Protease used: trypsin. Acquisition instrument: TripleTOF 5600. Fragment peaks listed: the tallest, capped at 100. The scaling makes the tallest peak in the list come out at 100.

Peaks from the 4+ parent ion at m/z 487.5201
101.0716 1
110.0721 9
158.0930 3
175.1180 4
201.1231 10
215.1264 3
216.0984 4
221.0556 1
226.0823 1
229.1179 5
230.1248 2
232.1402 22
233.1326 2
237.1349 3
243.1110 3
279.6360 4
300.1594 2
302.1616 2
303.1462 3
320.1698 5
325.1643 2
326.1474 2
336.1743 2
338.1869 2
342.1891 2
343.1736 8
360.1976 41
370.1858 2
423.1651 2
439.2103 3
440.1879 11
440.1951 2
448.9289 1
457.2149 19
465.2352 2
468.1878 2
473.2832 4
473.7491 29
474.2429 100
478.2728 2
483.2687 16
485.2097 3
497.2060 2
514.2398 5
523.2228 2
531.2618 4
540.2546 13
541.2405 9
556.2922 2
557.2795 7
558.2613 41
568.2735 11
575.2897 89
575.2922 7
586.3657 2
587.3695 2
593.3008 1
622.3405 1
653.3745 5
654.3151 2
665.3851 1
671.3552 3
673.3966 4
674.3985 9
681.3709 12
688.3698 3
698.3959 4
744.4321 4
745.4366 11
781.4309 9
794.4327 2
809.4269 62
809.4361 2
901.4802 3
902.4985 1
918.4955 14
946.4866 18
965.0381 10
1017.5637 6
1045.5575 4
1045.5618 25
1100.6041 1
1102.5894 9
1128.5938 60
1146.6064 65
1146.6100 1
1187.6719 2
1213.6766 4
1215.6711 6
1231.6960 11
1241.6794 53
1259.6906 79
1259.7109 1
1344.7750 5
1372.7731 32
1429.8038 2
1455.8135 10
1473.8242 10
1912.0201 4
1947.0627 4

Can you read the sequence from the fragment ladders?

Since the precursor at m/z 487.5201 has charge 4+, its neutral mass is 1946.051 Da.

y ions, from the C-terminus, starting at water plus a proton (19.018):
y1 175.1180: +156.1002 = R
y2 232.1402: +57.0222 = G
y3 360.1976: +128.0574 = Q
y4 474.2429: +114.0453 = N
y5 575.2897: +101.0468 = T
y6 688.3698: +113.0801 = L/I
y8 902.4985: +214.1287 = possibly L/I + T
From the last y ion to the whole peptide (MH+): 1044.56 = an unassigned stretch

b series, read from the N-terminus, starting from a proton (1.007):
b2 320.1698: +319.1625 = possibly R + Y
b? 681.3709: +361.2011 = an unassigned stretch
b? 809.4269: +128.0560 = Q
b? 946.4866: +137.0597 = H
b? 1045.5575: +99.0709 = V
b? 1146.6064: +101.0489 = T
b? 1259.6906: +113.0842 = L/I
b? 1372.7731: +113.0825 = L/I
b? 1473.8242: +101.0511 = T

From these steps alone: <319.1625><361.2011>QHVTLLTNQGR. L is written for L/I.

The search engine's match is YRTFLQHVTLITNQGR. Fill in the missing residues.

- YR: calculated 319.164, observed 319.1625
- TFL: calculated 361.200, observed 361.2011
Its calculated mass is 1946.049 Da, and the precursor gives 1946.051.

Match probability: 99%
Explained peaks: 474.2429 [y4]; 575.2897 [y5]; 1259.6906 [b10]; 1146.6064 [b9]; 809.4269 [b6]; 1128.5938 [b9-H2O]; 1241.6794 [b10-H2O]; 360.1976 [y3]; 558.2613 [y5-NH3]; 1372.7731 [b11]; 473.7491 [b7 2+]; 232.1402 [y2]; 457.2149 [y4-NH3]; 946.4866 [b7]; 483.2687 [prec-NH3 4+]; 918.4955 [a7]; 681.3709 [b5]; 1231.6960 [a10]; 201.1231 [int(VT)]; 1473.8242 [b12]; 1455.8135 [b12-H2O]; 110.0721 [immonium H]; 781.4309 [a6]; 343.1736 [y3-NH3]; 557.2795 [y5-H2O]; 1017.5637 [a8]; 653.3745 [a5]; 1344.7750 [a11]; 320.1698 [b2]; 175.1180 [y1]; 1045.5575 [b8]; 279.6360 [y5-NH3 2+]; 1947.0627 [prec]; 216.0984 [int(TN)]; 237.1349 [int(HV)]; 671.3552 [y6-NH3]; 158.0930 [y1-NH3]; 303.1462 [b2-NH3]; 688.3698 [y6]; 342.1891 [y3-H2O]; 465.2352 [b7-NH3 2+]; 794.4327 [b13 2+]; 302.1616 [b2-H2O]; 336.1743 [y6-NH3 2+]; 902.4985 [y8]; 101.0716 [immonium Q]